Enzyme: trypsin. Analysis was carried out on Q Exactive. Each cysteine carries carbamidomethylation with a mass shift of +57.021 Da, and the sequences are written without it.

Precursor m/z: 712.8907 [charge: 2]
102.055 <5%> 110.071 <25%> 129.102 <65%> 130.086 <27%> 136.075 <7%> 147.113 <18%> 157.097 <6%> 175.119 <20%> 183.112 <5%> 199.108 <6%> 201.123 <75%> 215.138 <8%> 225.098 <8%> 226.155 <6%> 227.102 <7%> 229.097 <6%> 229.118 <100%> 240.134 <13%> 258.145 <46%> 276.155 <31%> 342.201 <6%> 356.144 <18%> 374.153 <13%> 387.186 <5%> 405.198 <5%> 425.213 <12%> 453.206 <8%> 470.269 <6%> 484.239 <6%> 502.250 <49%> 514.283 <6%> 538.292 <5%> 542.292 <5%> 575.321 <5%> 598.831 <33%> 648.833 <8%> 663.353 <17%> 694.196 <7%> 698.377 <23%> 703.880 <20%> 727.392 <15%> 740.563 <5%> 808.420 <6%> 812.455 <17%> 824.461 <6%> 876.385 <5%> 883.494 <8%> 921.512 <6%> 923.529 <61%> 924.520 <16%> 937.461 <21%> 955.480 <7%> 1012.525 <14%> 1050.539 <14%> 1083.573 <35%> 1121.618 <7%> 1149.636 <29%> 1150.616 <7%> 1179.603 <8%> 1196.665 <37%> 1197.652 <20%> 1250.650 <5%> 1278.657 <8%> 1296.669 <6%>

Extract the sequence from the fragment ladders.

At charge 2+, a precursor m/z of 712.8907 gives a neutral mass of 1423.767 Da.

y-ion ladder, read starting at the C-terminus, from H2O plus a proton (19.018):
y1 147.113: +128.095 = K
y2 276.155: +129.042 = E
y3 405.198: +129.043 = E
y4 502.250: +97.052 = P
y6 727.392: +225.142 = perhaps K + P (order unknown)
y7 883.494: +156.102 = R
y8 1012.525: +129.031 = E
y9 1083.573: +71.048 = A
y10 1196.665: +113.092 = L/I
Mass difference, last y ion to MH+: 228.11 = perhaps D + L/I, or E + V, or M + P (order unknown)

The b ions, taken from the N-terminus, build up from a proton (1.007):
b2 229.118: +228.111 = perhaps D + L/I, or E + V, or M + P (order unknown)
b3 342.201: +113.083 = L/I
b5 542.292: +200.091 = perhaps A + E (order unknown)
b6 698.377: +156.085 = R
b8 923.529: +225.152 = perhaps K + P (order unknown)
b10 1149.636: +226.107 = perhaps E + P (order unknown)
Step from the final b ion to the whole peptide (MH+ - H2O): 257.13 = perhaps A + W, or E + K (order unknown)

Partial sequence: [228.111]LAER[225.152]PEEK. L stands for leucine or isoleucine, which have the same mass.

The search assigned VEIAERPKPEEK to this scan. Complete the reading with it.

228.111 Da is VE, whose residues add up to 228.111.
225.152 Da is PK, whose residues add up to 225.148.
Peptide mass: 1423.767 Da (calculated).

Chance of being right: 0.99
Fragment ions:
  147.11 y1+
  276.16 y2+
  405.20 y3+
  502.25 y4+
  727.39 y6+
  883.49 y7+
  1012.53 y8+
  1083.57 y9+
  1196.67 y10+
  598.83 y10++
  663.35 y11++
  229.12 b2+
  342.20 b3+
  542.29 b5+
  698.38 b6+
  923.53 b8+
  1149.64 b10+
  575.32 b10++
  1278.66 b11+
  129.10 y1-H2O+
  130.09 y1-NH3+
  258.15 y2-H2O+
  387.19 y3-H2O+
  484.24 y4-H2O+
  201.12 a2+
  514.28 a5+
  703.88 parent-H2O++
  199.11 int PE-CO
  226.16 int PK
  227.10 int PE
  356.14 int PEE
  470.27 int IAER
  102.06 E immonium